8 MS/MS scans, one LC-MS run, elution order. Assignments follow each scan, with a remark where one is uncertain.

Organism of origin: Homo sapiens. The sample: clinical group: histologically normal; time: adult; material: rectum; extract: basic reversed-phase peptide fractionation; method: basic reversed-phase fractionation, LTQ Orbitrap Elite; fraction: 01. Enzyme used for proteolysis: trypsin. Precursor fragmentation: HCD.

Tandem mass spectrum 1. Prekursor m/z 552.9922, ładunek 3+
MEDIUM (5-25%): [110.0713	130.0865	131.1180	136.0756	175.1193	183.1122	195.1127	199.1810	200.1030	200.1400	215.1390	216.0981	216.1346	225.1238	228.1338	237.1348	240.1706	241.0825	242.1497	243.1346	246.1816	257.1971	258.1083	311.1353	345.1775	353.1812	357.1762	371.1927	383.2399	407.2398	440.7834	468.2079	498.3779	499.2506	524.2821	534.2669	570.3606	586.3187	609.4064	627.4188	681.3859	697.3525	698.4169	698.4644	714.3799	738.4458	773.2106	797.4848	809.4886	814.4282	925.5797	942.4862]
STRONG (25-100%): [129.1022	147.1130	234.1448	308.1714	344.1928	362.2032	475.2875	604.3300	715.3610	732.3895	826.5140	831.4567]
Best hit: KKKLEAQVQELQSK (confidence 0.99)
Annotated peaks: 147.1130 = y1, 234.1448 = y2, 362.2032 = y3, 475.2875 = y4, 604.3300 = y5, 732.3895 = y6, 831.4567 = y7, 257.1971 = b2, 129.1022 = b2^2, 498.3779 = b4, 627.4188 = b5, 826.5140 = b7, 925.5797 = b8, 130.0865 = y1-NH3, 216.1346 = y2-H2O, 344.1928 = y3-H2O, 345.1775 = y3-NH3, 586.3187 = y5-H2O, 714.3799 = y6-H2O, 715.3610 = y6-NH3, 814.4282 = y7-NH3, 942.4862 = y8-NH3, 240.1706 = b2-NH3, 609.4064 = b5-H2O, 809.4886 = b7-NH3, 200.1030 = int. AQ, 200.1400 = int. QV-CO, 215.1390 = int. LE-CO, 216.0981 = int. QS, 225.1238 = int. LE-H2O, 228.1338 = int. QV, 242.1497 = int. LQ, 243.1346 = int. LE, 258.1083 = int. QE, 353.1812 = int. QEL-H2O, 357.1762 = int. VQE, 371.1927 = int. QEL, 499.2506 = int. QELQ

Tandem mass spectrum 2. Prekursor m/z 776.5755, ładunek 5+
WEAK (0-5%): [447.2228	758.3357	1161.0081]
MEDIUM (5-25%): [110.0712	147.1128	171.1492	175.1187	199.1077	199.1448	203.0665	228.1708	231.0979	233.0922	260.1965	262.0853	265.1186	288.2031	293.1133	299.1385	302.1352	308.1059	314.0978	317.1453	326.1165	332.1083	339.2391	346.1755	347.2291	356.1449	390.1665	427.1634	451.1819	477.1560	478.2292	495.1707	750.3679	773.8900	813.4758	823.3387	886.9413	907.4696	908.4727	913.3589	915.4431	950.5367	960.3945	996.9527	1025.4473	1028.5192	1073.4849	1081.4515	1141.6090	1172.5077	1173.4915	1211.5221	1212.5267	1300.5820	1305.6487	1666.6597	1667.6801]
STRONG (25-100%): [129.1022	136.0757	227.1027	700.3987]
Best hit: VVKPESNDKETEAAYESDIPEELC[Carbamidomethyl]GHHLPQQSLK at M+1 (confidence 0.75); alternatively VVKPESN[Deamidated]DKETEAAYESDIPEELC[Carbamidomethyl]GHHLPQQSLK (confidence 0.10)
The extra dalton could be deamidation or an isotope peak.
Annotated peaks (first sequence): 147.1128 = y1, 260.1965 = y2, 347.2291 = y3, 700.3987 = y6, 813.4758 = y7, 950.5367 = y8, 773.8900 = y13^2, 886.9413 = y15^2, 199.1448 = b2, 996.9527 = b18^2, 129.1022 = y1-H2O, 171.1492 = a2, 302.1352 = int. TEA, 314.0978 = int. ESD-H2O, 332.1083 = int. ESD, 356.1449 = int. PEE, 451.1819 = int. AYES, 495.1707 = int. YESD, 110.0712 = imm. H, 136.0757 = imm. Y

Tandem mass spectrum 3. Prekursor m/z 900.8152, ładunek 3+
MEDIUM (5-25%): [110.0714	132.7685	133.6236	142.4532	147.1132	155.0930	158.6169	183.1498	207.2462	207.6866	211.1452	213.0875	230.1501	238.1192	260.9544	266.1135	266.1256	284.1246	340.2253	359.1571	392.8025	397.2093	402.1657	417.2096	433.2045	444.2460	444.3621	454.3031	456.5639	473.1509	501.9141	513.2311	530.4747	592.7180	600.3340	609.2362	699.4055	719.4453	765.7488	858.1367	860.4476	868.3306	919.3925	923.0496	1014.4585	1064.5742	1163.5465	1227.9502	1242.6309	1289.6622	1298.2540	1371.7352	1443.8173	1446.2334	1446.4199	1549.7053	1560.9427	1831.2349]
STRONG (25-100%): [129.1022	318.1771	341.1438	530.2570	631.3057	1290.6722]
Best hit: ETAGLKVGVSSRINEWLTKTPDGNK (confidence 0.90)
Annotated peaks: 147.1132 = y1, 318.1771 = y3, 433.2045 = y4, 530.2570 = y5, 631.3057 = y6, 860.4476 = y8, 359.1571 = b4, 600.3340 = b6, 699.4055 = b7, 129.1022 = y1-H2O, 513.2311 = y5-NH3, 213.0875 = b2-H2O, 284.1246 = b3-H2O, 341.1438 = b4-H2O

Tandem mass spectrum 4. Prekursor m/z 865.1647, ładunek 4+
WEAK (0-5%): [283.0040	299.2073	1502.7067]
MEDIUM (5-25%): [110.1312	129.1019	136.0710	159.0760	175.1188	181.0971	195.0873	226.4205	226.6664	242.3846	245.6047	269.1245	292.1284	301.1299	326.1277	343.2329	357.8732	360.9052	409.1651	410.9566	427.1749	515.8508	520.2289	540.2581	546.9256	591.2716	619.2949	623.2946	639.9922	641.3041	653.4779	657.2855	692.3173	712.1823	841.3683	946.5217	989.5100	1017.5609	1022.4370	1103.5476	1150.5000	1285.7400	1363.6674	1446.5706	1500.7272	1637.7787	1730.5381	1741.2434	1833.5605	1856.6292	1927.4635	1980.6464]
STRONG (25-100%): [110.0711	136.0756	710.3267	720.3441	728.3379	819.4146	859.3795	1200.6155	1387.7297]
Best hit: HGMTLTSMYQNSNIQIHHYPNGIVTVNC[Carbamidomethyl]AR at M+1 (confidence 0.90)
Annotated peaks: 175.1188 = y1, 520.2289 = y4, 619.2949 = y5, 720.3441 = y6, 819.4146 = y7, 989.5100 = y9, 1103.5476 = y10, 1200.6155 = y11, 1363.6674 = y12, 1500.7272 = y13, 1637.7787 = y14, 195.0873 = b2, 326.1277 = b3, 427.1749 = b4, 540.2581 = b5, 641.3041 = b6, 728.3379 = b7, 859.3795 = b8, 1022.4370 = b9, 1150.5000 = b10, 409.1651 = b4-H2O, 623.2946 = b6-H2O, 710.3267 = b7-H2O, 841.3683 = b8-H2O, 269.1245 = int. PNG, 292.1284 = int. YQ, 301.1299 = int. HY, 110.0711 = imm. H, 136.0756 = imm. Y

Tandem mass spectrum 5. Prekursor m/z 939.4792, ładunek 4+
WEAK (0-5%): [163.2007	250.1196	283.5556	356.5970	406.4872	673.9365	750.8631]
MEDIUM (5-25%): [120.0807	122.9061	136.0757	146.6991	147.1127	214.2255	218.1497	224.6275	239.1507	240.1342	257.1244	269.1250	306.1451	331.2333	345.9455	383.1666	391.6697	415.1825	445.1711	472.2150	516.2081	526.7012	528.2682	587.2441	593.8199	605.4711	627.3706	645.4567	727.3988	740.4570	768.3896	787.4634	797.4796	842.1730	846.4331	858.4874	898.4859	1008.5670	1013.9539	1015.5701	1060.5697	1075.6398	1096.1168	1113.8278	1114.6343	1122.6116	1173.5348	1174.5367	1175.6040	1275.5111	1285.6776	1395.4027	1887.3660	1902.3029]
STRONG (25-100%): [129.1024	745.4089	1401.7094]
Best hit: KRGWVLGPNNYYSFASQQQKPEDTTIPSTELAK at M+1 (confidence 0.90)
Annotated peaks: 147.1127 = y1, 218.1497 = y2, 331.2333 = y3, 745.4089 = y7, 858.4874 = y8, 1175.6040 = y11, 1401.7094 = y13, 627.3706 = b5, 740.4570 = b6, 797.4796 = b7, 1008.5670 = b9, 1122.6116 = b10, 1285.6776 = b11, 768.3896 = b13^2, 129.1024 = y1-H2O, 727.3988 = y7-H2O, 257.1244 = int. QQ, 269.1250 = int. GPN, 306.1451 = int. SFA, 383.1666 = int. GPNN, 415.1825 = int. PSTE, 472.2150 = int. SQQQ, 528.2682 = int. PSTEL, 120.0807 = imm. F, 136.0757 = imm. Y

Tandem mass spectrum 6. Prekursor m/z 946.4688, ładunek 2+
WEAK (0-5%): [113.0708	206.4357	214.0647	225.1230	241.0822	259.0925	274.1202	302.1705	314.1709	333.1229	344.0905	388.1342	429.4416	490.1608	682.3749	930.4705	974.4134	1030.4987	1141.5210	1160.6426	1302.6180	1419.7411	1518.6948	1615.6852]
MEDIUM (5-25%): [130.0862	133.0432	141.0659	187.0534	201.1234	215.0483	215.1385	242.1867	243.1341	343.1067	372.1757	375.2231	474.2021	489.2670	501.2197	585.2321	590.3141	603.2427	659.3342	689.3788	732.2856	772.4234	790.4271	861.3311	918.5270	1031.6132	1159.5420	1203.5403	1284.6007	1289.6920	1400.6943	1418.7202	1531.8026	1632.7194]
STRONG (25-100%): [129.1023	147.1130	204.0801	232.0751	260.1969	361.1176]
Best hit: C[Carbamidomethyl]AELEEELKTVTNN[Deamidated]LK (confidence 0.99)
Annotated peaks: 147.1130 = y1, 260.1969 = y2, 375.2231 = y3, 489.2670 = y4, 590.3141 = y5, 689.3788 = y6, 790.4271 = y7, 918.5270 = y8, 1031.6132 = y9, 1160.6426 = y10, 1289.6920 = y11, 1418.7202 = y12, 1531.8026 = y13, 232.0751 = b2, 361.1176 = b3, 474.2021 = b4, 603.2427 = b5, 732.2856 = b6, 861.3311 = b7, 974.4134 = b8, 1203.5403 = b10, 1302.6180 = b11, 1632.7194 = b14, 129.1023 = y1-H2O, 130.0862 = y1-NH3, 242.1867 = y2-H2O, 772.4234 = y7-H2O, 214.0647 = b2-H2O, 343.1067 = b3-H2O, 585.2321 = b5-H2O, 1284.6007 = b11-H2O, 133.0432 = a1, 204.0801 = a2, 333.1229 = a3, 201.1234 = int. TV, 215.1385 = int. EL-CO, 225.1230 = int. EL-H2O, 241.0822 = int. EE-H2O, 243.1341 = int. EL, 259.0925 = int. EE, 302.1705 = int. TVT, 314.1709 = int. AEL, 372.1757 = int. ELE, 388.1342 = int. EEE, 501.2197 = int. ELEE

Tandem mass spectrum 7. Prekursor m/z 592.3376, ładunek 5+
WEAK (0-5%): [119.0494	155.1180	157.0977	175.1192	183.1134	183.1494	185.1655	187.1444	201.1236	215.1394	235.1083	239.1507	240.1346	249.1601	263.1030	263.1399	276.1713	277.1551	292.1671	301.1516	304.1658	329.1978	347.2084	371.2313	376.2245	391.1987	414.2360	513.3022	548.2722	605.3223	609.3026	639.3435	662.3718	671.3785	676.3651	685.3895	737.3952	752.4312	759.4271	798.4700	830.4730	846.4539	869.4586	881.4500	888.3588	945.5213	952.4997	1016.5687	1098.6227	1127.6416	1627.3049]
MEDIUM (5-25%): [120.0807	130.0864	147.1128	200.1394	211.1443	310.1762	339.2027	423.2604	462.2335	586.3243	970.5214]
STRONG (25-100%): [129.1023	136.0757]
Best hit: AKFDFKAQTLKELPLQKGDIVYIYK at M+1 (confidence 0.90)
Annotated peaks: 147.1128 = y1, 310.1762 = y2, 423.2604 = y3, 586.3243 = y4, 685.3895 = y5, 798.4700 = y6, 970.5214 = y8, 1098.6227 = y9, 200.1394 = b2, 347.2084 = b3, 462.2335 = b4, 609.3026 = b5, 737.3952 = b6, 129.1023 = y1-H2O, 130.0864 = y1-NH3, 292.1671 = y2-H2O, 605.3223 = y10-NH3^2, 183.1134 = b2-NH3, 329.1978 = b3-H2O, 1127.6416 = b20-H2O^2, 183.1494 = int. LP-CO, 187.1444 = int. TL-CO, 211.1443 = int. LP, 215.1394 = int. TL, 235.1083 = int. FD-CO, 249.1601 = int. YI-CO, 263.1030 = int. FD, 263.1399 = int. VY, 276.1713 = int. KF, 277.1551 = int. YI, 301.1516 = int. AQT, 339.2027 = int. PLQ, 371.2313 = int. LKE, 376.2245 = int. IVY, 391.1987 = int. KFD, 414.2360 = int. AQTL, 639.3435 = int. PLQKGD, 120.0807 = imm. F, 136.0757 = imm. Y

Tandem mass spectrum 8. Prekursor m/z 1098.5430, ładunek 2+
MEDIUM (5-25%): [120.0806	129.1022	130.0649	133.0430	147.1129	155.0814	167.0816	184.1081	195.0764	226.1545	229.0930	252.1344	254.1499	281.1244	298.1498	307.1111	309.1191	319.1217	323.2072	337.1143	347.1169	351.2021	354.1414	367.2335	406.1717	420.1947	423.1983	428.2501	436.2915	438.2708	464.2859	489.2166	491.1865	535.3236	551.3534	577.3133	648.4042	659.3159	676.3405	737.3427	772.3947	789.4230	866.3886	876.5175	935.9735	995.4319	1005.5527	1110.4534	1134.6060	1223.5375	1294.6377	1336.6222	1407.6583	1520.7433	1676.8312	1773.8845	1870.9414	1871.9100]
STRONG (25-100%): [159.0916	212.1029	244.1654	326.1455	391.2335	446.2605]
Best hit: PNNPPGVLALLDEEC[Carbamidomethyl]WFPK (confidence 0.90)
Annotated peaks: 147.1129 = y1, 244.1654 = y2, 391.2335 = y3, 577.3133 = y4, 737.3427 = y5, 866.3886 = y6, 995.4319 = y7, 1110.4534 = y8, 1223.5375 = y9, 1336.6222 = y10, 1407.6583 = y11, 1520.7433 = y12, 1676.8312 = y14, 1773.8845 = y15, 1870.9414 = y16, 935.9735 = y16^2, 212.1029 = b2, 326.1455 = b3, 423.1983 = b4, 676.3405 = b7, 789.4230 = b8, 129.1022 = y1-H2O, 226.1545 = y2-H2O, 195.0764 = b2-NH3, 309.1191 = b3-NH3, 406.1717 = b4-NH3, 659.3159 = b7-NH3, 772.3947 = b8-NH3, 184.1081 = a2, 298.1498 = a3, 155.0814 = int. PG, 229.0930 = int. NN, 252.1344 = int. PPG, 254.1499 = int. PGV, 319.1217 = int. C[Carbamidomethyl]W-CO, 347.1169 = int. C[Carbamidomethyl]W, 351.2021 = int. PPGV, 367.2335 = int. PGVL, 438.2708 = int. PGVLA, 464.2859 = int. PPGVL, 535.3236 = int. PPGVLA, 551.3534 = int. PGVLAL, 120.0806 = imm. F, 133.0430 = imm. C(cam), 159.0916 = imm. W